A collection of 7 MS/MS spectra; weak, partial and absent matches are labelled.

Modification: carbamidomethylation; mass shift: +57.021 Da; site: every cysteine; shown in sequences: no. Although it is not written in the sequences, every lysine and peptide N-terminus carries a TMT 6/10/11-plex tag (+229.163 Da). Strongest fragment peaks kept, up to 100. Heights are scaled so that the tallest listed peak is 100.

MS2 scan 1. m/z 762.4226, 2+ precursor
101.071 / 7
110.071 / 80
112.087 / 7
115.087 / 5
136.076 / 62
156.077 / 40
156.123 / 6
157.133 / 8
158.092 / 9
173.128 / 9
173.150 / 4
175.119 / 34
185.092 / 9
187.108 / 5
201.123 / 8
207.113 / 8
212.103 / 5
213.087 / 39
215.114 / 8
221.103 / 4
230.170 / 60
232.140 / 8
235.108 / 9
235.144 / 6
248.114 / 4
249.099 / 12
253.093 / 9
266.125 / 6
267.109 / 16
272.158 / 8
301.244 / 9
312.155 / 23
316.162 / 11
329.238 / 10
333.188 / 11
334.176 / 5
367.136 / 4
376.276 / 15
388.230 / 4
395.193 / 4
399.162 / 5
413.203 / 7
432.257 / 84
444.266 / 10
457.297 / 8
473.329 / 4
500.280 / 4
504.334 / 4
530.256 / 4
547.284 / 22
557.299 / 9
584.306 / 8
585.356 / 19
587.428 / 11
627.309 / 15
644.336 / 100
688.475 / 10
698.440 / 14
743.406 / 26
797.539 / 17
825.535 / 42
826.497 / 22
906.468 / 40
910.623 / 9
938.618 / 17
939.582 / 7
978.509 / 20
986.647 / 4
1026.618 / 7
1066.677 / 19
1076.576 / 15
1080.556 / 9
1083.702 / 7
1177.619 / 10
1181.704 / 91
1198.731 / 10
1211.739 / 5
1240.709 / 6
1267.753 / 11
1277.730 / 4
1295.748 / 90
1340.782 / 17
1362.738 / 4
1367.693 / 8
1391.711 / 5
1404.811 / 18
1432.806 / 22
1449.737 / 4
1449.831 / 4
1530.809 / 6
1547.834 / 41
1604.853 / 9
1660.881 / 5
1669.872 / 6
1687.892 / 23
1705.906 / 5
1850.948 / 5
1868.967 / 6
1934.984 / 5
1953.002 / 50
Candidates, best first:
* VQQLQISVDQH	95%
Mods: only the fixed ones; Calculated mass: 1522.8306 Da; Intensity explained: 19%; Backbone bonds with an ion: 10 of 10; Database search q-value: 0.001
Peaks accounted for: 110.071 is imm. H, 230.170 is tag ion, 156.077 is y1, 826.497 is b5, 585.356 is b3, 267.109 is y2-NH3, 698.440 is b4, 329.238 is b1, 301.244 is a1, 457.297 is b2, 101.071 is imm. Q, 1026.618 is b7, 939.582 is b6, 266.125 is y2-H2O, 1240.709 is b9, 399.162 is y3

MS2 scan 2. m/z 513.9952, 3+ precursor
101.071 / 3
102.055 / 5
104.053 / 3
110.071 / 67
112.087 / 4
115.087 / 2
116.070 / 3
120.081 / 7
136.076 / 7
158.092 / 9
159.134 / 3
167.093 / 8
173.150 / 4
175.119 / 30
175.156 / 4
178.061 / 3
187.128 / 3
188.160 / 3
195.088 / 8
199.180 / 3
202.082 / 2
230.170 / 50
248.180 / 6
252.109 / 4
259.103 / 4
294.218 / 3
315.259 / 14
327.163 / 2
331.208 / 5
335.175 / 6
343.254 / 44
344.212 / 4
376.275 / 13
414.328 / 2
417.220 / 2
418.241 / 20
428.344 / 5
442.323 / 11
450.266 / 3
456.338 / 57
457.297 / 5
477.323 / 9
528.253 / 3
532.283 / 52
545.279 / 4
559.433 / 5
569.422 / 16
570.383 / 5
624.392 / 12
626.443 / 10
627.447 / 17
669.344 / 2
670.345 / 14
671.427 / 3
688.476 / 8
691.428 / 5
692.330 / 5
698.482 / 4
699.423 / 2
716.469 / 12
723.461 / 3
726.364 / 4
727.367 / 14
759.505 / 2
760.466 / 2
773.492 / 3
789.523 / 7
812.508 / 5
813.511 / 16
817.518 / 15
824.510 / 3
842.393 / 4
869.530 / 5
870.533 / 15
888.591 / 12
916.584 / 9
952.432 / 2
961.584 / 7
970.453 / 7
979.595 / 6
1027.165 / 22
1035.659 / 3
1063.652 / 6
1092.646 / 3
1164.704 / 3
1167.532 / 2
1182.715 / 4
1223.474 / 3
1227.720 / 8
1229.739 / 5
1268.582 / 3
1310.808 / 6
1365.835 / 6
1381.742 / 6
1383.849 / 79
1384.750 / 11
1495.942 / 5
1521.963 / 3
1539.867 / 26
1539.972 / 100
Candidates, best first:
* KETVFTK	85%
Mods: only the fixed ones; Calculated mass: 1538.9641 Da; Intensity explained: 27%; Backbone bonds with an ion: 6 of 6; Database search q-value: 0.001
Peaks accounted for: 1539.972 is parent, 230.170 is tag ion, 817.518 is b3, 376.275 is y1, 888.591 is a4, 624.392 is y3, 716.469 is b2, 916.584 is b4, 477.323 is y2, 688.476 is a2, 789.523 is a3, 120.081 is imm. F, 1063.652 is b5, 559.433 is a1, 102.055 is imm. E, 824.510 is y5, 723.461 is y4, 294.218 is b1++, 1035.659 is a5, 1164.704 is b6

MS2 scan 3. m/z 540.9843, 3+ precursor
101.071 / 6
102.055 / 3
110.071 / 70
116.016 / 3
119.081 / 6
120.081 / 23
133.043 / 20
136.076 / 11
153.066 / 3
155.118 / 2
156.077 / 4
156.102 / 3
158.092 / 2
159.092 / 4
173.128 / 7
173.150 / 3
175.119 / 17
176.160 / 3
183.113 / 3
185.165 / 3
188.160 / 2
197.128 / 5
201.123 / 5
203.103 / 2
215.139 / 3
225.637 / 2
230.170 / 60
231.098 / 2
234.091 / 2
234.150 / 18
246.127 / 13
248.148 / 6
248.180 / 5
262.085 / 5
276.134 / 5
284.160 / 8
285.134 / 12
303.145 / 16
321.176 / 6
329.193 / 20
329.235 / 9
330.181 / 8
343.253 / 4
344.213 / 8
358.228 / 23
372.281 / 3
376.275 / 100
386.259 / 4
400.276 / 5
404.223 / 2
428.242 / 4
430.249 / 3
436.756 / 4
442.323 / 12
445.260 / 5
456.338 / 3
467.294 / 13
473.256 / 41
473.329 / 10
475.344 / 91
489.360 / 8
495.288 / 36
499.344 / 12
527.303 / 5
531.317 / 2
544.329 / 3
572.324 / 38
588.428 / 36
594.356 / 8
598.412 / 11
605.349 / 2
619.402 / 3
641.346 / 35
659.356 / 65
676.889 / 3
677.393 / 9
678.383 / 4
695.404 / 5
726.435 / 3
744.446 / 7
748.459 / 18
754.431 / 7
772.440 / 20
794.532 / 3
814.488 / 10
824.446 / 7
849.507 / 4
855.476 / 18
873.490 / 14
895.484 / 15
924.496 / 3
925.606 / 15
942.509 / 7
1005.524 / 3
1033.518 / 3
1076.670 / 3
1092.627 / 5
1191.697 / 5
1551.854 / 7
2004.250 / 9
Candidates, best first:
* NQ(+0.98)VSLTCLVK	80%
* N(+0.98)QVSLTCLVK	15%
Localization is not certain.
Peaks accounted for, taking the likeliest candidate: 376.275 is y1, 475.344 is y2, 659.356 is b4, 230.170 is tag ion, 473.256 is b2, 572.324 is b3, 588.428 is y3, 641.346 is b4-H2O, 133.043 is imm. C(cam), 772.440 is b5, 748.459 is y4, 855.476 is b6-H2O, 873.490 is b6, 344.213 is b1, 744.446 is a5, 754.431 is b5-H2O, 173.128 is int SL-CO, 197.128 is int LT-H2O, 445.260 is a2, 262.085 is int TC, 201.123 is int SL, 849.507 is y5, 183.113 is int SL-H2O, 1005.524 is a7, 1033.518 is b7, 215.139 is int LT, 544.329 is a3, 234.091 is int TC-CO

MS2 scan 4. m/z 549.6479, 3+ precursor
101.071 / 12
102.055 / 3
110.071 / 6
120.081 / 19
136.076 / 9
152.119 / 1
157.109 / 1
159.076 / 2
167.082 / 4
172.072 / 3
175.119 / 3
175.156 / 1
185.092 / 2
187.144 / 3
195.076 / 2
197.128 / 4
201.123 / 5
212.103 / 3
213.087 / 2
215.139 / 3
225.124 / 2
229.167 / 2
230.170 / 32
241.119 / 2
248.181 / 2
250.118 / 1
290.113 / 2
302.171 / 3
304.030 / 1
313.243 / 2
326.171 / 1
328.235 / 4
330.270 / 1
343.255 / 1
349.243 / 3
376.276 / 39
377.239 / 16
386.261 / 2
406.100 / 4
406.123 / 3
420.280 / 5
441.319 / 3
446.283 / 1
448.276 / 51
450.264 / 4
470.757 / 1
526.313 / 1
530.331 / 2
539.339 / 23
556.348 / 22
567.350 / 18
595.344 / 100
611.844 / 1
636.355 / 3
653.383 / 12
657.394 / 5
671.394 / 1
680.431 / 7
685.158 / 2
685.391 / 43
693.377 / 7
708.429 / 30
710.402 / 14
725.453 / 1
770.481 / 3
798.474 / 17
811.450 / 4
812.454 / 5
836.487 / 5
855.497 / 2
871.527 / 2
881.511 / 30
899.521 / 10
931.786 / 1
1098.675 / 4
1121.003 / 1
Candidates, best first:
* FAFLQTGNYK	99%
Mods: only the fixed ones; Calculated mass: 1645.9234 Da; Intensity explained: 64%; Backbone bonds with an ion: 9 of 9; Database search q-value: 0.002
Peaks accounted for: 595.344 is b3, 448.276 is b2, 376.276 is y1, 230.170 is tag ion, 708.429 is b4, 539.339 is y2, 120.081 is imm. F, 567.350 is a3, 377.239 is b1, 710.402 is y4, 101.071 is imm. Q, 653.383 is y3, 136.076 is imm. Y, 693.377 is y4-NH3, 680.431 is a4, 836.487 is b5, 420.280 is a2, 811.450 is y5, 349.243 is a1, 636.355 is y3-NH3, 172.072 is int GN, 159.076 is int TG

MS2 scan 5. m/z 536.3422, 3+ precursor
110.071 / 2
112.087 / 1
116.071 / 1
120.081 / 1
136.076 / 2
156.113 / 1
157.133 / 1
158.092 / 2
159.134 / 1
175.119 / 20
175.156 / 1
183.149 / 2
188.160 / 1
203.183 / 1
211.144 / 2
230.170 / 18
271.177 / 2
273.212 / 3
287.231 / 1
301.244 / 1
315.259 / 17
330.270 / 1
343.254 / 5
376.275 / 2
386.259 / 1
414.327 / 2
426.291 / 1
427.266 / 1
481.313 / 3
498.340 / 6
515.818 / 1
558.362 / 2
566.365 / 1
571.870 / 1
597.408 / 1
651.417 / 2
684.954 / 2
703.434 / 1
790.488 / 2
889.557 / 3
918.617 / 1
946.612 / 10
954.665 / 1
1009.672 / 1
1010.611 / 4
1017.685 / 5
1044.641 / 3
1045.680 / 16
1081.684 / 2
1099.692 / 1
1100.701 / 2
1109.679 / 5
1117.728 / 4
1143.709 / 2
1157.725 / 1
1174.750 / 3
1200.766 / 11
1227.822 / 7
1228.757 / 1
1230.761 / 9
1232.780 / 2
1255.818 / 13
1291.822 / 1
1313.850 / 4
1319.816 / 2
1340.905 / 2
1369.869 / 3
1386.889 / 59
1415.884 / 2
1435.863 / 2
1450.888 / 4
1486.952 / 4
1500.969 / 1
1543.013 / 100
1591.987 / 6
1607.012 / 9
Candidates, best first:
* IM(+15.99)YKVPLIR	99%
Mods: oxidation on M2; Calculated mass: 1606.0046 Da; Intensity explained: 38%; Backbone bonds with an ion: 7 of 8; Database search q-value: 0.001
Peaks accounted for: 175.119 is y1, 230.170 is tag ion, 315.259 is a1, 1045.680 is b5-CH4SO, 1255.818 is b7-CH4SO, 1200.766 is y8-CH4SO, 946.612 is b4-CH4SO, 1607.012 is parent, 498.340 is y4, 343.254 is b1, 1109.679 is b5, 1117.728 is y7, 1010.611 is b4, 481.313 is y4-NH3, 271.177 is y2-NH3, 1319.816 is b7, 1100.701 is y7-NH3, 158.092 is y1-NH3, 1081.684 is a5, 136.076 is imm. Y, 1415.884 is b8-NH3, 954.665 is y6, 426.291 is b2-CH4SO, 597.408 is y5, 1291.822 is a7, 112.087 is imm. R-NH3

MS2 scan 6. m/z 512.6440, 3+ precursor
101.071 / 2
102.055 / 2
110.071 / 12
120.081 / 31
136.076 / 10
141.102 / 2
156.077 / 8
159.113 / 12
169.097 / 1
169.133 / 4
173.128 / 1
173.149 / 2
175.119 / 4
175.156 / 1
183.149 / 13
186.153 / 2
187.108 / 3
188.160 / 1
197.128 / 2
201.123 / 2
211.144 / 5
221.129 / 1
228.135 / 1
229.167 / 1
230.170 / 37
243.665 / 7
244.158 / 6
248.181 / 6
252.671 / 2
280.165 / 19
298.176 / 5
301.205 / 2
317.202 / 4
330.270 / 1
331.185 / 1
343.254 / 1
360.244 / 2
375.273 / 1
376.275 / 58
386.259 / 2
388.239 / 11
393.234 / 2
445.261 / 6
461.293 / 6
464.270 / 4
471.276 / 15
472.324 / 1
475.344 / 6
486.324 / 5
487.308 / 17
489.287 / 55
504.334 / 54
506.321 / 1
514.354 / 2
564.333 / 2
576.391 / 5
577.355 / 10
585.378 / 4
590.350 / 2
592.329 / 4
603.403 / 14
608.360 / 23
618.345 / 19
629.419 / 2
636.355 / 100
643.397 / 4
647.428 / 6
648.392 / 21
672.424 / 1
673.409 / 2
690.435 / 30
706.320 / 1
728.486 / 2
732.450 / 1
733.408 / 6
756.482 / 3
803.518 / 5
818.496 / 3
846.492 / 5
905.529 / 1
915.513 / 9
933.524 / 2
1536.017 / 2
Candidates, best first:
* SATFPLSVQK	99%
Mods: only the fixed ones; Calculated mass: 1534.9125 Da; Intensity explained: 78%; Backbone bonds with an ion: 9 of 9; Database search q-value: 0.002
Peaks accounted for: 636.355 is b4, 376.275 is y1, 489.287 is b3, 504.334 is y2, 230.170 is tag ion, 120.081 is imm. F, 690.435 is y4, 608.360 is a4, 280.165 is int PLS-H2O, 618.345 is b4-H2O, 487.308 is y2-NH3, 471.276 is b3-H2O, 603.403 is y3, 183.149 is int PL-CO, 159.113 is int SV-CO, 388.239 is b2, 915.513 is b7-H2O, 244.158 is y2-NH3++, 461.293 is a3, 733.408 is b5, 211.144 is int PL, 298.176 is int PLS, 846.492 is b6, 803.518 is y5, 486.324 is y2-H2O, 317.202 is b1, 818.496 is a6, 187.108 is int SV, 101.071 is imm. Q, 933.524 is b7, 360.244 is a2, 673.409 is y4-NH3, 201.123 is int LS, 252.671 is y2++, 672.424 is y4-H2O, 228.135 is int VQ, 173.128 is int LS-CO, 169.097 is int SV-H2O, 905.529 is a7

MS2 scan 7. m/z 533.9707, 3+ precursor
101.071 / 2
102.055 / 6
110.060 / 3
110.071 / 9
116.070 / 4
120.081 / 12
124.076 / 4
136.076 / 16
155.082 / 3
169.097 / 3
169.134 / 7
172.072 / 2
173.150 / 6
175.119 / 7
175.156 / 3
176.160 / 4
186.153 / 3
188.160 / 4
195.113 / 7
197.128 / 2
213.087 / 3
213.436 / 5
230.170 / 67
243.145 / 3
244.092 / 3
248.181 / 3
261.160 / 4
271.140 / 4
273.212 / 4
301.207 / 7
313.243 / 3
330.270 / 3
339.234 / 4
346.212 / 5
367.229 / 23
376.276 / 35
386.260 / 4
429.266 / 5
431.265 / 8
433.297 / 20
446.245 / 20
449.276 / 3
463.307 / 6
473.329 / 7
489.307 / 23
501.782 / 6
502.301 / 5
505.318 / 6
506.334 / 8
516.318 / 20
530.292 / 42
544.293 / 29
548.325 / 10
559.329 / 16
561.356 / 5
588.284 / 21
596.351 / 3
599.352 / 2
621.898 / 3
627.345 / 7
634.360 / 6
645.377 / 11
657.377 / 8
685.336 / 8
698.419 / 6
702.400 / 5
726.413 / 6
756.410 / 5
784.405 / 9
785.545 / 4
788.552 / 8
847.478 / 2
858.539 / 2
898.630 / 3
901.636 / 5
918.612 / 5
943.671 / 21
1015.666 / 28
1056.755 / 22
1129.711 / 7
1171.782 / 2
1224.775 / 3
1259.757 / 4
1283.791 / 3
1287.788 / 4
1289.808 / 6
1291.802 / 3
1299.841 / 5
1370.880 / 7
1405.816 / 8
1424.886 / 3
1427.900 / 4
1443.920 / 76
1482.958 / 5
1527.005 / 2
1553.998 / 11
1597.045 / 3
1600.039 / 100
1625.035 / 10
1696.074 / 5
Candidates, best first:
* ENDPVLGPDGK via the M+1 peak	90%
Mods: only the fixed ones; Calculated mass: 1597.8717 Da; Intensity explained: 20%; Backbone bonds with an ion: 8 of 10; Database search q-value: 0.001
Peaks accounted for: 230.170 is tag ion, 376.276 is y1, 588.284 is b3, 433.297 is y2, 645.377 is y4, 548.325 is y3, 784.405 is b5, 685.336 is b4, 102.055 is imm. E, 756.410 is a5, 702.400 is y5

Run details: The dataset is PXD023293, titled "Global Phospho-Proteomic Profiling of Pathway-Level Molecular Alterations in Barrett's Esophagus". The sample derives from Homo sapiens. Pilot study mapping proteome and phosphoproteome changes in Barrett's esophagus lesions versus paired adjacent normal squamous tissue and biopsies from non-Barrett's patients. Two cohorts of ten biopsies each (discovery, deeply fractionated; validation, shallow) were TMT-multiplexed, with phosphopeptide enrichment. For digestion, trypsin was used. MS used: Q Exactive HF-X. Where isotope peaks gave a fragment's charge, it was converted to its singly charged m/z.